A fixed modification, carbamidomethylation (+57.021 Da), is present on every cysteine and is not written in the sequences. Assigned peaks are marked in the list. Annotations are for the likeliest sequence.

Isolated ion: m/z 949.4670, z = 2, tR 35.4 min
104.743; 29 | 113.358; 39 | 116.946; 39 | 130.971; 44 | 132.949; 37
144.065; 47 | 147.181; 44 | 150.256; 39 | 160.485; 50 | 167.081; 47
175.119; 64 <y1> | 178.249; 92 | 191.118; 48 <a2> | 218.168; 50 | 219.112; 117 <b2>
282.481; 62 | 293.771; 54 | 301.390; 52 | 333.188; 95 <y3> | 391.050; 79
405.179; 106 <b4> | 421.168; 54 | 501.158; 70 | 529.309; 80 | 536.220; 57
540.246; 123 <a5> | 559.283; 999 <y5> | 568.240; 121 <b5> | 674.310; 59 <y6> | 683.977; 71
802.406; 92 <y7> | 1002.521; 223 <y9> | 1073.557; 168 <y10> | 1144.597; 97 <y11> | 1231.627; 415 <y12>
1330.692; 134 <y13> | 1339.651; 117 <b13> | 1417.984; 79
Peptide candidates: {"AFEGYVSAASIKDPETGR": "almost certain"}
Elemental formula: C83H128N22O29
Calculated mass: 1896.9218 Da
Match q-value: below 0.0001
Precursor neutral mass: 1896.919 Da
Order not fixed by the main ion series: A1-F2, E3-G4, S10-I11, P14-E15, T16-G17

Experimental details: Source species: Prevotella intermedia ATCC 25611 = DSM 20706. Experimental condition: strain: ATCC 25611. Proteins were cut into peptides with trypsin. Measurements were performed with Orbitrap Fusion Lumos as the instrument.